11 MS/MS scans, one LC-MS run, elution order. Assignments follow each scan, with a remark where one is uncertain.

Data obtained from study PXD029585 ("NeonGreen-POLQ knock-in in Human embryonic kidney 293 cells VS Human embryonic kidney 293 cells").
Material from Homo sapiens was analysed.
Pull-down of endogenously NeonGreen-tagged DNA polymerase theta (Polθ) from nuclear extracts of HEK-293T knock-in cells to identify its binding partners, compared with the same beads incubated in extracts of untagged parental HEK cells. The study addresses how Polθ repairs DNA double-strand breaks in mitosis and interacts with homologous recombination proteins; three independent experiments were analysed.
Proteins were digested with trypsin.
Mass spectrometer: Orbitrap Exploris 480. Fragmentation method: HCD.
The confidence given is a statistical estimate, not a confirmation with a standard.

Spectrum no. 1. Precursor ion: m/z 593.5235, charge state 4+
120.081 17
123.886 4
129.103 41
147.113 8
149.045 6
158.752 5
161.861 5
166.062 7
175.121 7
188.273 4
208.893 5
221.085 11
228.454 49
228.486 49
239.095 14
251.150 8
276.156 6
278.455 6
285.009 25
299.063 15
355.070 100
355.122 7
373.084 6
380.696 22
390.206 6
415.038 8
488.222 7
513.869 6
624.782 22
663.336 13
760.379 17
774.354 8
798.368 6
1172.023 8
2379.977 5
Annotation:
y1 +K: 147.11
y2 +E: 276.16
y6: 663.34
y7 +P: 760.38
y7^2: 380.70
b11^2: 624.78
y1-18: 129.10
Imm-F: 120.08
Suggested sequence: VAM(+15.99)NKEHHNGNFTDPSSVNEK - 90%
Molecular formula: C98H151N31O36S
Theoretical neutral mass: 2370.0659 Da
Taxon: Homo sapiens
Order not shown by the fragments: V1-N11, F12-D14, S16-N19

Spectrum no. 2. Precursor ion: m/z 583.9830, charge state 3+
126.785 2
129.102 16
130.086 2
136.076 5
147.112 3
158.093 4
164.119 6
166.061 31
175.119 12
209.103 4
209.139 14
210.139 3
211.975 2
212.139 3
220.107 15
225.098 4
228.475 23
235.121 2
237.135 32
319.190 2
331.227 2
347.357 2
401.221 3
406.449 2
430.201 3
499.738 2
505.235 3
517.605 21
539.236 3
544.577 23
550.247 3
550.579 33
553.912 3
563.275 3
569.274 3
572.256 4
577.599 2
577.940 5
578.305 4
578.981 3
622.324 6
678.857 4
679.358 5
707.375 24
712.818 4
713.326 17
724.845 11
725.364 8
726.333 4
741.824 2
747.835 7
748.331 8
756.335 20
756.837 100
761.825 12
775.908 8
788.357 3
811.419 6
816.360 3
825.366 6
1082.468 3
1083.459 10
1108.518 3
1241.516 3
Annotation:
y1 +R: 175.12
y7^2: 401.22
y11^2: 622.32
y12^2 +L: 678.86
y13^2 +G: 707.38
y14^2 +H: 775.91
y14^3: 517.61
y15^2 +A: 811.42
y1-17: 158.09
b3-18: 319.19
prec-17^3: 578.31
y12^2 M+1: 679.36
Suggested sequence: KAHGLLAEENRGLGER - 90%
Molecular formula: C73H124N26O24
Theoretical neutral mass: 1748.9282 Da
Taxon: Homo sapiens
Order not shown by the fragments: L6-E9, N10-E15

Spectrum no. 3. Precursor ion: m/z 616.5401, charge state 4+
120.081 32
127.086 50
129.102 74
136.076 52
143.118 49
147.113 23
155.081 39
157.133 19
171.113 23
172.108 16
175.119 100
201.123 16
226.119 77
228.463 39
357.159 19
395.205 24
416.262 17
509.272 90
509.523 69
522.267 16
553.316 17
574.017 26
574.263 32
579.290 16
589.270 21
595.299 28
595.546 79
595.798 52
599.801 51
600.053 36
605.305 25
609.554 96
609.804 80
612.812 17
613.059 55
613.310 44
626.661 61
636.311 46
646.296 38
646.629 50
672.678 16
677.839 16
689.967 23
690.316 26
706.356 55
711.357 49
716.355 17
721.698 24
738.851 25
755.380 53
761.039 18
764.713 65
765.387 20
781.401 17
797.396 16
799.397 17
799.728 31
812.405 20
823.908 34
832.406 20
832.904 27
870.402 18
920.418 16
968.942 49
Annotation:
y1 +R: 175.12
y3 +LQ: 416.26
y4 +H: 553.32
y15^2: 920.42
y16^2 +P: 968.94
y16^3: 646.30
y19^4 +PQM: 574.02
b2 +AV: 171.11
y9-17^2: 574.26
a2: 143.12
y16^3 M+1: 646.63
Suggested sequence: AVPQMPTGMEKEEESEHHLQR - 90%
Molecular formula: C102H163N31O36S2
Theoretical neutral mass: 2462.1318 Da
Order not shown by the fragments: A1-V2, P3-M5, T7-H17, L19-Q20

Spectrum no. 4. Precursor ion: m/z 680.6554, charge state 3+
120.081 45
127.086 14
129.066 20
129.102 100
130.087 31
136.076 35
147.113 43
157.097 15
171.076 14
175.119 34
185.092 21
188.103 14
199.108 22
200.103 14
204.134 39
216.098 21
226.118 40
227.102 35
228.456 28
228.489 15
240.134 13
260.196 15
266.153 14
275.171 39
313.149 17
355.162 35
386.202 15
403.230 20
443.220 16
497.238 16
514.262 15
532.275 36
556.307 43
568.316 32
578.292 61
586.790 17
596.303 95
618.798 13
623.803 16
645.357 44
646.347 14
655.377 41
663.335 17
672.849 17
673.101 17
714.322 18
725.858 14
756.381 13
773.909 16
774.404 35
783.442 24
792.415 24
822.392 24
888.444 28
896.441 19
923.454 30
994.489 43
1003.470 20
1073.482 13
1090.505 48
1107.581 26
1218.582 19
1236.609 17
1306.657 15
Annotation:
y1 +K: 147.11
y2 +G: 204.13
y3 +A: 275.17
y4 +Q: 403.23
y5 +E: 532.28
y6 +L: 645.36
y7 +E: 774.40
y8 +N: 888.44
y9 +D: 1003.47
y10 +S: 1090.51
b2 +SP: 185.09
b3 +Q: 313.15
b5 +PS: 497.24
b6 +V: 596.30
b8 +PE: 822.39
y1-18: 129.10
y1-17: 130.09
y4-17: 386.20
y5-18: 514.26
y7-18: 756.38
y10-17: 1073.48
y13-17^2: 714.32
b6-18: 578.29
a2: 157.10
internal AG: 129.07
internal QS-28: 188.10
internal PE-28: 199.11
internal QA: 200.10
internal QS: 216.10
internal PQ: 226.12
internal PE: 227.10
internal PEQ: 355.16
Suggested sequence: SPQPSVPEQSDNELEQAGK - 99%
Molecular formula: C84H134N24O35
Theoretical neutral mass: 2038.9443 Da
Taxon: Homo sapiens
Order not shown by the fragments: S1-P2, P4-S5, P7-E8
Likely also present: KENALVQM(+15.99)ADGNQAQLAMSHLNGHK (4+), giving b5 556.31, b6 655.38, b7 783.44, y7 792.42, y8 923.45, y9 994.49, y10 1107.58

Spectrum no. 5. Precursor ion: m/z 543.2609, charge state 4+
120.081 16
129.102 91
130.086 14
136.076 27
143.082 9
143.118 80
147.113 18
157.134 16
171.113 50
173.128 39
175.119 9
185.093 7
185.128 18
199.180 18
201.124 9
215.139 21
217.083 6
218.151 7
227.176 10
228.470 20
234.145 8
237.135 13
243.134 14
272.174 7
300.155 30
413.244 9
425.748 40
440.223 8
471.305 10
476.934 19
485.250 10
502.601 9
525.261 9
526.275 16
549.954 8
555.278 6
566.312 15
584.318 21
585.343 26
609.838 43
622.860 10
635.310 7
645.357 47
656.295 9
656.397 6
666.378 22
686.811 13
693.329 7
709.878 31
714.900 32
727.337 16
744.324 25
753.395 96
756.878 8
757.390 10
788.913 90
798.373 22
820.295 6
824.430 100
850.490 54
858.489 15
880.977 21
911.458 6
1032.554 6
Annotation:
y1 +K: 147.11
y2 +A: 218.15
y5 +YSS: 555.28
y11^2: 635.31
y12^2 +C: 686.81
y13^2 +D: 744.32
b2 +VH: 237.14
b4 +TF: 485.25
b5 +V: 584.32
y1-18: 129.10
y1-17: 130.09
y2-17: 201.12
b5-18: 566.31
Imm-F: 120.08
Imm-Y: 136.08
Suggested sequence: VHTFVVDCSNREDIYSSAK - 90%
Molecular formula: C93H144N26O32S
Theoretical neutral mass: 2169.0161 Da
Taxon: Homo sapiens
Order not shown by the fragments: V1-H2, T3-F4, S9-I14, Y15-S17

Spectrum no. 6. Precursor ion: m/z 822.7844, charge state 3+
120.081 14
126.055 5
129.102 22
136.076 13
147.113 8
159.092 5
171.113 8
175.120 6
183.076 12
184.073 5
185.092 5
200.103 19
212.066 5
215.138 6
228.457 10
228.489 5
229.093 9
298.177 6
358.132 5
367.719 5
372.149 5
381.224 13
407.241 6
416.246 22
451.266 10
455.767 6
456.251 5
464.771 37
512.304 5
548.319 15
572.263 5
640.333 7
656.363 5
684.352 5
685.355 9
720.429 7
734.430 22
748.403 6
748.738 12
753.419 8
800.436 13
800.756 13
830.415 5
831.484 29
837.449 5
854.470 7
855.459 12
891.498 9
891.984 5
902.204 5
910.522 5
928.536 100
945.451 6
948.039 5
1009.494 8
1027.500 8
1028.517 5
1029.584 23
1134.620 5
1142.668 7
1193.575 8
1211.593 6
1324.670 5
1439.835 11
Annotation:
y1 +K: 147.11
y3 +PH: 381.22
y7: 734.43
y7^2: 367.72
y8 +P: 831.48
y8^2: 416.25
y9 +P: 928.54
y9^2: 464.77
y10 +T: 1029.58
y11 +L: 1142.67
y14 +PSL: 1439.84
y14^2: 720.43
y18^2: 891.50
y19^2 +L: 948.04
b2 +AQ: 200.10
b4 +GD: 372.15
b6 +SL: 572.26
b7 +L: 685.36
b9 +GL: 855.46
b11 +GD: 1027.50
b13 +PS: 1211.59
b14 +L: 1324.67
y1-18: 129.10
y17-17^2: 854.47
b2-17: 183.08
b9-18: 837.45
b11-18: 1009.49
b13-18: 1193.58
internal LG: 171.11
internal PS: 185.09
internal LT: 215.14
internal PSL: 298.18
internal PPGAK: 451.27
internal PSLLT: 512.30
internal PPPGAK: 548.32
Suggested sequence: AQGDSLLGLGDPSLLTPPPGAKPHK - 99%
Molecular formula: C110H180N30O34
Theoretical neutral mass: 2465.3278 Da
Taxon: Homo sapiens
Order not shown by the fragments: A1-Q2, G3-D4, S5-L6, G8-L9, G10-D11, P12-S13, P19-K22, P23-H24

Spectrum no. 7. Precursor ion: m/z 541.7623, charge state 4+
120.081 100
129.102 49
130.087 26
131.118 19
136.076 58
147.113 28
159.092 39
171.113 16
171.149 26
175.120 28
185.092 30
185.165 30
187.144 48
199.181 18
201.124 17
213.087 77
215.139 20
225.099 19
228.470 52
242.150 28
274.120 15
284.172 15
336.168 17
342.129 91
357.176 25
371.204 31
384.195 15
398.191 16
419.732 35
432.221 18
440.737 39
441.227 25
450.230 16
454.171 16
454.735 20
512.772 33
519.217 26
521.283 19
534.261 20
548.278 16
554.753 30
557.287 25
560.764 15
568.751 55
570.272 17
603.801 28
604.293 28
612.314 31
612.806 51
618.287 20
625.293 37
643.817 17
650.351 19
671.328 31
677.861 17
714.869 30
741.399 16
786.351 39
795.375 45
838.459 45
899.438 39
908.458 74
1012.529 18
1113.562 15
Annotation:
y1 +R: 175.12
y6: 741.40
y6^2: 371.20
y7 +P: 838.46
y7^2: 419.73
y8^2 +W: 512.77
y9^2 +D: 570.27
y10^2 +F: 643.82
b3 +QDI: 357.18
internal PTH: 336.17
Imm-F: 120.08
Imm-Y: 136.08
Imm-W: 159.09
Suggested sequence: QDIMYNLFDWPTHKEAR - 90%
Molecular formula: C98H142N26O28S
Theoretical neutral mass: 2163.0208 Da
Taxon: Homo sapiens
Order not shown by the fragments: Q1-I3, M4-L7, T12-A16
Likely also present: SNHDKNVIPDEVLQTLLDHYSHK (5+), giving y1 147.11, y2 284.17, b4 454.17, y5 671.33, y6 786.35, b7 795.38, y7 899.44, b8 908.46, y8 1012.53

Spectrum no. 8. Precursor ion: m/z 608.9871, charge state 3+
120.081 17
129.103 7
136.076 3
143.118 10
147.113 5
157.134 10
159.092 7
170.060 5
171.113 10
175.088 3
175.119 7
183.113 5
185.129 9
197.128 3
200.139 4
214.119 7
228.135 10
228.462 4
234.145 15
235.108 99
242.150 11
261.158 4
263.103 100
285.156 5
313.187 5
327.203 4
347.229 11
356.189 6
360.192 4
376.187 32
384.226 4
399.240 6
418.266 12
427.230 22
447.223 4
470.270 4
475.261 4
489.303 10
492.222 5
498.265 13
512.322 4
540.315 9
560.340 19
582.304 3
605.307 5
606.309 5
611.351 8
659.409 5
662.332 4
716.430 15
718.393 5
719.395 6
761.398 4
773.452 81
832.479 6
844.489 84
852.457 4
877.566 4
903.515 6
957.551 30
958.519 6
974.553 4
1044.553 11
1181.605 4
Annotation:
y1 +R: 175.12
y5: 662.33
y6 +V: 761.40
y9 +SPV: 1044.55
y10 +H: 1181.61
b2 +LN: 228.14
y10-18^2: 582.30
a2: 200.14
Suggested sequence: LNLSCIHSPVVNELMR - 90%
Molecular formula: C78H133N23O23S2
Theoretical neutral mass: 1823.9386 Da
Taxon: Homo sapiens
Order not shown by the fragments: L1-N2, L3-I6, S8-V10, N12-M15
Likely also present: GLAAALLLCQNK (2+), giving y1 147.11, b2 171.11, b3 242.15, y2 261.16, b4 313.19, b5 384.23, y4 492.22, y5 605.31, y6 718.39

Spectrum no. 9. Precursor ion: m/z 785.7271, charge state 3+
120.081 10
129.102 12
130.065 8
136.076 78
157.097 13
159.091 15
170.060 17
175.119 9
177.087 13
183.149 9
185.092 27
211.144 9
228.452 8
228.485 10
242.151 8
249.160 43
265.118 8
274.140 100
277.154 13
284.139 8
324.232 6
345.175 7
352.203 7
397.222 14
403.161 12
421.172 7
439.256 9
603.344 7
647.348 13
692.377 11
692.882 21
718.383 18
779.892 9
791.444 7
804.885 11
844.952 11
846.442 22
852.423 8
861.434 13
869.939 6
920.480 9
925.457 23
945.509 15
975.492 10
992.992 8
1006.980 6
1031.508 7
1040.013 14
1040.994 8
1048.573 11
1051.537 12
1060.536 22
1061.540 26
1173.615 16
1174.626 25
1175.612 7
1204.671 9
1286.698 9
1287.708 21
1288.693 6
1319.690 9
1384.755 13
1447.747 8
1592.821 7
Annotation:
y1 +R: 175.12
y6: 692.38
y7 +V: 791.44
y8 +E: 920.48
y9 +K: 1048.57
y11 +GV: 1204.67
y12 +D: 1319.69
y13 +Q: 1447.75
y15^2 +LQ: 844.95
y18^2 +CSA: 975.49
y19^2 +E: 1040.01
b2 +YL: 277.15
y14-17^2: 779.89
y19-17^2: 1031.51
a2: 249.16
Imm-F: 120.08
Imm-Y: 136.08
Suggested sequence: YLECSALQQDGVKEVFAEAVR - 99%
Molecular formula: C103H163N27O34S
Theoretical neutral mass: 2354.1576 Da
Taxon: Homo sapiens
Order not shown by the fragments: Y1-L2, C4-A6, L7-Q8, G11-V12, F16-V20
Likely also present: WPLLDVQAGSLQSR (2+), giving b2 284.14, b3 397.22, y6 647.35, y7 718.38, y8 846.44, y9 945.51, y10 1060.54, y11 1173.62

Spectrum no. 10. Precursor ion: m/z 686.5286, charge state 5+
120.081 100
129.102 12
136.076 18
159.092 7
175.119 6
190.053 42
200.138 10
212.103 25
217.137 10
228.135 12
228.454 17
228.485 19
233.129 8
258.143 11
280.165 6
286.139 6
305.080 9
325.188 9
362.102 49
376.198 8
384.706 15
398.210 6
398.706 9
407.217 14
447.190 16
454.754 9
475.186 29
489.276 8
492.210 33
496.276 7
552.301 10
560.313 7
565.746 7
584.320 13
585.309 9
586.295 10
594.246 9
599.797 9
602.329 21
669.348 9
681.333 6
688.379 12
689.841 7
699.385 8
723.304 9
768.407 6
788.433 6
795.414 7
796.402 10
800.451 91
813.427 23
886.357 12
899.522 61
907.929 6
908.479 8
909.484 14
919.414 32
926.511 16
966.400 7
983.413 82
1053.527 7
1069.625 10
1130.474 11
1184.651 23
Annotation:
y1 +R: 175.12
y10^2: 689.84
b5: 552.30
y9-17^2: 599.80
y10-17^2: 681.33
Imm-Y: 136.08
Imm-W: 159.09
Suggested sequence: MGIHIPEKDASWELEENAYQELLQHYER - 60%

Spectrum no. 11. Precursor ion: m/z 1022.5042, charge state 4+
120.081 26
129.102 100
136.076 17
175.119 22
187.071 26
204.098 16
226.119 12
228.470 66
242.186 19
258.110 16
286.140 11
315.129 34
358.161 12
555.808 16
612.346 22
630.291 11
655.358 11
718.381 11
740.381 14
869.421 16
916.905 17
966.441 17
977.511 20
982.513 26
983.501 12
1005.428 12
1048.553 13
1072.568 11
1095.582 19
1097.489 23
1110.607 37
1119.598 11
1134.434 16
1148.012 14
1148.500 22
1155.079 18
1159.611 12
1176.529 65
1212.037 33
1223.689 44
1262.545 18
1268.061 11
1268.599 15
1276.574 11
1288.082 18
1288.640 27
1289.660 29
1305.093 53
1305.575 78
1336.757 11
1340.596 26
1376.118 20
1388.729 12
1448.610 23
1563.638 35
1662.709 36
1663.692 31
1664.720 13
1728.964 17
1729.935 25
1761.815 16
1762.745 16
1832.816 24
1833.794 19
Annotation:
y1 +R: 175.12
y4 +YYE: 630.29
y8: 1005.43
y9 +E: 1134.43
y10 +K: 1262.55
y12 +AD: 1448.61
y13 +D: 1563.64
y14 +V: 1662.71
y16 +AV: 1832.82
y16^2: 916.91
y17^2 +V: 966.44
y19^2 +FD: 1097.49
y20^2 +T: 1148.01
y21^2 +G: 1176.53
y22^2 +A: 1212.04
y23^2 +E: 1276.57
y24^2 +G: 1305.09
y25^2 +A: 1340.60
y26^2 +A: 1376.12
b2 +LK: 242.19
b10: 1110.61
b10^2: 555.81
b11 +L: 1223.69
b11^2: 612.35
b12 +L: 1336.76
y23-17^2: 1268.06
b22-17^2: 1119.60
internal GE: 187.07
internal AGE: 258.11
internal DVA: 286.14
internal GEAG: 315.13
internal LDE: 358.16
Imm-F: 120.08
Imm-Y: 136.08
Suggested sequence: LKPALETLDELLAAGEAGTFDVAVVDADKENCSAYYER - 99%
Molecular formula: C179H280N44O63S
Theoretical neutral mass: 4085.9780 Da
Taxon: Homo sapiens
Order not shown by the fragments: L1-K2, P3-E10, F20-D21, A23-V24, A27-D28, N31-A34, Y35-E37